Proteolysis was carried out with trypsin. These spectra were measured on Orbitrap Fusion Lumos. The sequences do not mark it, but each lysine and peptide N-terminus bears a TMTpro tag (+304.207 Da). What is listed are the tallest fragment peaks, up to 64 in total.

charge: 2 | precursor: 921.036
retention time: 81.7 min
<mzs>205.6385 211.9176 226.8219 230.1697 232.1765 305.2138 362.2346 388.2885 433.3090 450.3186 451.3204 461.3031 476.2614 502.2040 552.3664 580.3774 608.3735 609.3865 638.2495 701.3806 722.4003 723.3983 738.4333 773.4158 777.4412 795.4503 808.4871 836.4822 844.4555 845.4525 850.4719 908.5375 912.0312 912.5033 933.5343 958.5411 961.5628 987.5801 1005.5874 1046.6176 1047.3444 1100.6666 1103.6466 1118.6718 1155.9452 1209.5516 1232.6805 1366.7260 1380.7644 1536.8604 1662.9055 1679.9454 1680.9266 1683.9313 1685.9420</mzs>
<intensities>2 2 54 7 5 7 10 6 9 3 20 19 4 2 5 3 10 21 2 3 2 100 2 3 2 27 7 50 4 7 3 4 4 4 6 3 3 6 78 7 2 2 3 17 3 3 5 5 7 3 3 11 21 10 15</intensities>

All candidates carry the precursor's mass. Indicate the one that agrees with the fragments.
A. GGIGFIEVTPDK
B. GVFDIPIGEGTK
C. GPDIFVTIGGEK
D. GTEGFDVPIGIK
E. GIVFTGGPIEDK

Final answer: B, GVFDIPIGEGTK. Compare the matched b and y ions: 2 for A, 18 for B, 4 for C, 2 for D and 3 for E.

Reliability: 0.99
Ion assignments:
  451.3204 y1
  552.3664 y2
  609.3865 y3
  738.4333 y4
  795.4503 y5
  908.5375 y6
  1005.5874 y7
  1118.6718 y8
  1380.7644 y10
  362.2346 b1
  461.3031 b2
  608.3735 b3
  723.3983 b4
  836.4822 b5
  933.5343 b6
  1046.6176 b7
  1103.6466 b8
  1232.6805 b9
  777.4412 y5-H2O
  987.5801 y7-H2O
  1100.6666 y8-H2O
  433.3090 a2
  580.3774 a3
  808.4871 a5
  912.0312 parent-H2O^2+
  305.2138 whole tag